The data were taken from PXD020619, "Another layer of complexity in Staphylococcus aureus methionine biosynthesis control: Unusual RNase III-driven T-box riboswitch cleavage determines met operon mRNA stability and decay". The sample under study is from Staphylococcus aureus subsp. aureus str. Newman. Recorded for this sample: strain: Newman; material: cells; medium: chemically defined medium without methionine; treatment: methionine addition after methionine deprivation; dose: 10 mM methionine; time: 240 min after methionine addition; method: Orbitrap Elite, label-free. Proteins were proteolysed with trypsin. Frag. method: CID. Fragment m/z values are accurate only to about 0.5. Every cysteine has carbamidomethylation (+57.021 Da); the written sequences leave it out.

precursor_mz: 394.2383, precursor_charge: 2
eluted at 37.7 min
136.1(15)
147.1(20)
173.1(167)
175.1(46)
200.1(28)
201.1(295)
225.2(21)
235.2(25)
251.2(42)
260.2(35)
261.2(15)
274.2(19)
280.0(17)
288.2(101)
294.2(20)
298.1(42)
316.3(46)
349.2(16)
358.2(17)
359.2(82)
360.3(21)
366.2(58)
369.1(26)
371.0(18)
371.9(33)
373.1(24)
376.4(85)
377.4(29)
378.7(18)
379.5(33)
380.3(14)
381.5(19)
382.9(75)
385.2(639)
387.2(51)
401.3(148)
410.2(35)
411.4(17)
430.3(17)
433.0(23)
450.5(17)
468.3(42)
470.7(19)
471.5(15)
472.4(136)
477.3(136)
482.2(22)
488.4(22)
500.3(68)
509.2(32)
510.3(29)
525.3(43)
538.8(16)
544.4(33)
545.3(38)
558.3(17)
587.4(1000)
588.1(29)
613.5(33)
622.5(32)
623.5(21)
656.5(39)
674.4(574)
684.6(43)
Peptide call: ISDALIR
Match probability: 99%
Mods: none; Chemical formula: C34H62N10O11; Mass error: +2.7 ppm; Explained intensity: 71%; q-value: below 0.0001; Neutral mass: 786.462 Da; Order not fixed by the main ion series: none
Explained peaks:
136.1(15) (none)
147.1(20) (none)
173.1(167) (a2)
175.1(46) (y1)
200.1(28) (none)
201.1(295) (b2)
225.2(21) (none)
235.2(25) (none)
251.2(42) (none)
260.2(35) (none)
261.2(15) (none)
274.2(19) (none)
280.0(17) (none)
288.2(101) (y2)
294.2(20) (none)
298.1(42) (b3-H2O)
316.3(46) (b3)
349.2(16) (none)
358.2(17) (none)
359.2(82) (a4)
360.3(21) (none)
366.2(58) (none)
369.1(26) (b4-H2O)
371.0(18) (none)
371.9(33) (none)
373.1(24) (none)
376.4(85) (none)
377.4(29) (none)
378.7(18) (none)
379.5(33) (none)
380.3(14) (none)
381.5(19) (none)
382.9(75) (none)
385.2(639) (precursor-H2O^2)
387.2(51) (b4)
401.3(148) (y3)
410.2(35) (none)
411.4(17) (none)
430.3(17) (none)
433.0(23) (none)
450.5(17) (none)
468.3(42) (none)
470.7(19) (none)
471.5(15) (none)
472.4(136) (y4)
477.3(136) (none)
482.2(22) (b5-H2O)
488.4(22) (none)
500.3(68) (b5)
509.2(32) (none)
510.3(29) (none)
525.3(43) (none)
538.8(16) (none)
544.4(33) (none)
545.3(38) (none)
558.3(17) (none)
587.4(1000) (y5)
588.1(29) (none)
613.5(33) (b6)
622.5(32) (none)
623.5(21) (none)
656.5(39) (none)
674.4(574) (y6)
684.6(43) (none)